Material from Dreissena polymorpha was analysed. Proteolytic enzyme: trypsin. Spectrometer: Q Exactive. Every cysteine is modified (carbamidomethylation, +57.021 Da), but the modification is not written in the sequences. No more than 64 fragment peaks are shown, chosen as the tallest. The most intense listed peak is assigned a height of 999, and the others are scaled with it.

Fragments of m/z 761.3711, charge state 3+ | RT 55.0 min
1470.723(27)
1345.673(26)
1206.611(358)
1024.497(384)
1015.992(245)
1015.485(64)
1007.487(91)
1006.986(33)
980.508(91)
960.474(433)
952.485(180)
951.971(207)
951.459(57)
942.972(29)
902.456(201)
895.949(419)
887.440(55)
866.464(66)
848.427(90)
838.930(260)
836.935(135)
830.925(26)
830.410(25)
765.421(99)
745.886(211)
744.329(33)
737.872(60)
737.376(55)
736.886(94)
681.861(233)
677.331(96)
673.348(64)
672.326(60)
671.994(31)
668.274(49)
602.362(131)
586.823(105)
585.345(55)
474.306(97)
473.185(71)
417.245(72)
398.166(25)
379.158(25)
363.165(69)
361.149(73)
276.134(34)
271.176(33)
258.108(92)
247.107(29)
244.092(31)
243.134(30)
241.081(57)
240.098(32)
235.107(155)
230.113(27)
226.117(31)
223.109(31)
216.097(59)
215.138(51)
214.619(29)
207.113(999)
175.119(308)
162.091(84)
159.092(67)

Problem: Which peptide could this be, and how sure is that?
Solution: SFQENWQRPENTYQSVIR
Match probability: 0.99
Alternatives: -

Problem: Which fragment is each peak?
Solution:
207.113 a2
960.474 y15++
895.949 y14++
1024.497 y16++
1206.611 y10
175.119 y1
838.930 y13++
1015.992 y16-NH3++
681.861 y11++
745.886 y12++
951.971 y15-NH3++
235.107 b2
602.362 y5
765.421 y6
474.306 y4
736.886 y12-H2O++
258.108 internal-QE
980.508 y8
361.149 internal-NTY-H2O
363.165 b3
159.092 Imm-W
866.464 y7
1015.485 y16-H2O++
673.348 y11-NH3++
737.872 y12-NH3++ isotope
216.097 internal-NT
951.459 y15-H2O++
887.440 y14-NH3++
737.376 y12-NH3++
585.345 y5-NH3
276.134 internal-FQ
271.176 y2-NH3
240.098 internal-QE-H2O
244.092 internal-EN
230.113 internal-QE-CO
1345.673 y11-NH3
830.410 y13-NH3++
379.158 internal-NTY

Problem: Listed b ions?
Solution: b2 and b3.

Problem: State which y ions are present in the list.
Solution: y1, y4, y5, y6, y7, y8, y10, y11, y12, y13, y14, y15 and y16.